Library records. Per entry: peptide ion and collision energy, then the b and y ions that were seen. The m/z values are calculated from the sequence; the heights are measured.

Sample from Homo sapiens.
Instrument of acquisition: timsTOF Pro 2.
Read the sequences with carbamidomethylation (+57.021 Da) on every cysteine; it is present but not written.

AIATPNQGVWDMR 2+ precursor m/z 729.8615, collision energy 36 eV
256.166 29 b3
306.159 51 y2
357.213 100 b4
421.186 71 y3
454.266 38 b5
568.309 56 b6
607.266 65 y4
696.367 12 b7
706.334 47 y5
753.389 59 b8
763.356 72 y6
891.414 51 y7
1005.457 31 y8
1102.510 86 y9
1203.557 53 y10
1274.595 13 y11

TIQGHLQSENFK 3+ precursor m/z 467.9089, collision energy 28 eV
294.181 51 y2
343.198 44 b3
408.224 11 y3
501.754 61 y8(2+)
530.265 72 y9(2+)
537.267 100 y4
537.278 39 b5
594.294 58 y10(2+)
624.299 100 y5
650.362 47 b6
650.836 53 y11(2+)
752.357 57 y6
865.441 54 y7
865.453 41 b8
1002.500 13 y8
1059.522 22 y9

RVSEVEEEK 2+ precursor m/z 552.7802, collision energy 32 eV
276.155 12 y2
343.209 71 b3
405.198 31 y3
472.251 50 b4
534.241 24 y4
571.320 100 b5
633.309 32 y5
700.362 88 b6
762.352 12 y6
829.405 12 b7
849.384 42 y7
958.448 60 b8

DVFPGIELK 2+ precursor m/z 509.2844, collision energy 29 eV
215.103 27 b2
260.197 54 y2
362.171 36 b3
389.239 38 y3
502.324 73 y4
559.345 76 y5
656.398 100 y6
803.466 41 y7

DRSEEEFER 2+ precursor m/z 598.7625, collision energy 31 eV
304.162 60 y2
359.167 62 b3
451.230 56 y3
580.273 60 y4
617.253 67 b5
746.295 100 b6
893.364 60 b7
925.390 96 y7
1022.406 76 b8

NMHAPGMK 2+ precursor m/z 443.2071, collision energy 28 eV
278.153 81 y2
335.175 100 y3
383.150 69 b3
432.228 76 y4
454.187 34 b4
503.265 37 y5
551.240 15 b5
608.261 54 b6
640.324 72 y6
771.364 36 y7

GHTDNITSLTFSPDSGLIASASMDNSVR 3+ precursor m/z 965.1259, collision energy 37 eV
590.289 42 y5
637.804 100 b12(2+)
739.337 49 b7
808.362 14 y7
815.871 31 b16(2+)
826.369 64 b8
872.413 39 b17(2+)
879.399 28 y8
928.955 45 b18(2+)
939.453 34 b9
966.431 34 y9
1007.989 30 b20(2+)
1040.501 15 b10
1150.552 38 y11